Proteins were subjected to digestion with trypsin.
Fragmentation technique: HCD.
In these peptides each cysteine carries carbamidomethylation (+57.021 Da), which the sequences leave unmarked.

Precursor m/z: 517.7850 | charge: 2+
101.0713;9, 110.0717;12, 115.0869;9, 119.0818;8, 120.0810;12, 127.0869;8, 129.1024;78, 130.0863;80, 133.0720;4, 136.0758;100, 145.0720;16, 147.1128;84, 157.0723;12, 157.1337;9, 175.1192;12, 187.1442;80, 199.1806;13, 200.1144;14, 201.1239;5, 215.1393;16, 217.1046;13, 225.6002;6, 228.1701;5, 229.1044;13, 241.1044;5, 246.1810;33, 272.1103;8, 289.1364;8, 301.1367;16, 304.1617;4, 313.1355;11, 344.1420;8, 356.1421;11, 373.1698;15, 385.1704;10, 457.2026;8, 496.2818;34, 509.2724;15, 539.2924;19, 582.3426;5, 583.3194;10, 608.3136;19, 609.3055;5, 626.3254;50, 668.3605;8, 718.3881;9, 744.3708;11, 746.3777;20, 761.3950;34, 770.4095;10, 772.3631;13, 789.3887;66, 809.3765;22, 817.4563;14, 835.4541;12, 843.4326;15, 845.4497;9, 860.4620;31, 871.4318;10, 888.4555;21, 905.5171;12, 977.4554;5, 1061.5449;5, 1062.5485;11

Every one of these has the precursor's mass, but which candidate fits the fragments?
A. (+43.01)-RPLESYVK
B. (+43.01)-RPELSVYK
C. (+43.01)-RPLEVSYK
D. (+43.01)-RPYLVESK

Best fit: A

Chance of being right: 90%
Annotation:
y1-H2O	129.1024
y1-NH3	130.0863
imm Y	136.0758
y1	147.1128
b1	200.1144
y2-H2O	228.1701
y2	246.1810
y5-H2O 2+	304.1617
y4	496.2818
prec-NH3 2+	509.2724
b4	539.2924
b5-H2O	608.3136
b5	626.3254
a6	761.3950
b6-NH3	772.3631
b6	789.3887
y7	835.4541
a7	860.4620
b7-NH3	871.4318
b7	888.4555